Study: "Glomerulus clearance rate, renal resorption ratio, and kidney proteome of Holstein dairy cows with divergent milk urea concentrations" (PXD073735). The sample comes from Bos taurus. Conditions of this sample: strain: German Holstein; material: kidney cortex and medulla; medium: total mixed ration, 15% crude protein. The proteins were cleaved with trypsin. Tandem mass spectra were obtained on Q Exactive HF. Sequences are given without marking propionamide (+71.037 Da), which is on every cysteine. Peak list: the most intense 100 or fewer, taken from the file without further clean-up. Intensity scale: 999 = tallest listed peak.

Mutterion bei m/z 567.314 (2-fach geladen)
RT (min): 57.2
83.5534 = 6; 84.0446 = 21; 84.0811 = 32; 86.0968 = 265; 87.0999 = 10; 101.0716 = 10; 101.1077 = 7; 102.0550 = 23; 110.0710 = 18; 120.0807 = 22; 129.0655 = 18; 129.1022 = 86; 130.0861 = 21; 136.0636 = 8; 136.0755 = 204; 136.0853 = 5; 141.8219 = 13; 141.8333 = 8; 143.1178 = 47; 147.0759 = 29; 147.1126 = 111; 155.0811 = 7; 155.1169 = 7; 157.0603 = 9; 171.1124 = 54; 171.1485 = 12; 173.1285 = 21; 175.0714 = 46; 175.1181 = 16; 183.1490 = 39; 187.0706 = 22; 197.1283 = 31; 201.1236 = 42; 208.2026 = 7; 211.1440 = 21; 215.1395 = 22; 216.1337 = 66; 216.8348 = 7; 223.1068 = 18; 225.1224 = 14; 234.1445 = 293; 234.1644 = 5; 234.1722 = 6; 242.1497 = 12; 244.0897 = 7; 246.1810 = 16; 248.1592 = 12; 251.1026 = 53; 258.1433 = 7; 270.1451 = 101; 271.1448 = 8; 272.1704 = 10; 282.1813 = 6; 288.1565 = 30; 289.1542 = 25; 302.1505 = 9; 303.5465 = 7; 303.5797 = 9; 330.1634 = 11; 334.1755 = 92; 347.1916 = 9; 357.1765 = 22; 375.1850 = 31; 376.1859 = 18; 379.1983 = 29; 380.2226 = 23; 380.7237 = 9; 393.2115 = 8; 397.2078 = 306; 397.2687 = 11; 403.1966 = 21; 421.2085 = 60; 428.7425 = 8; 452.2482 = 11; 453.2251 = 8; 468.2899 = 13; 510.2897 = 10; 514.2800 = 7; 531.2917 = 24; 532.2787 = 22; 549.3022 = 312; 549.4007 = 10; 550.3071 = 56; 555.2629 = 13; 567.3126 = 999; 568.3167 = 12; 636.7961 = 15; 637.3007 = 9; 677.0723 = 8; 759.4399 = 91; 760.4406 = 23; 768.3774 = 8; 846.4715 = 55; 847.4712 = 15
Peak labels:
imm. K-NH3: 84.0811
imm. L/I: 86.0968
imm. L/I 13C: 87.0999
imm. K: 101.1077
imm. F: 120.0807
y1-H2O: 129.1022
y1-NH3: 130.0861
a2: 147.0759
y1: 147.1126
b2-H2O: 157.0603
b2: 175.0714
y2: 248.1592
b3-H2O: 270.1451
b3: 288.1565
internal-PGF: 302.1505
a4: 347.1916
b4-H2O: 357.1765
b4: 375.1850
y7²⁺: 380.2226
y7²⁺ 13C: 380.7237
internal-PGFT: 403.1966
y4: 452.2482
y5-H2O: 531.2917
y5-NH3: 532.2787
y5: 549.3022
y5 13C: 550.3071
p²⁺: 567.3126
y7: 759.4399
y7 13C: 760.4406
y8: 846.4715
y8 13C: 847.4712
Peptide: SSLSPIPGFTK
Chance of being right: 99%
Modified residues: none
Backbone bonds with an ion: 7 of 10
Protein match: Malonyl-CoA decarboxylase, mitochondrial (MLYCD, A5PJC5)
Observed mass: 1132.613 Da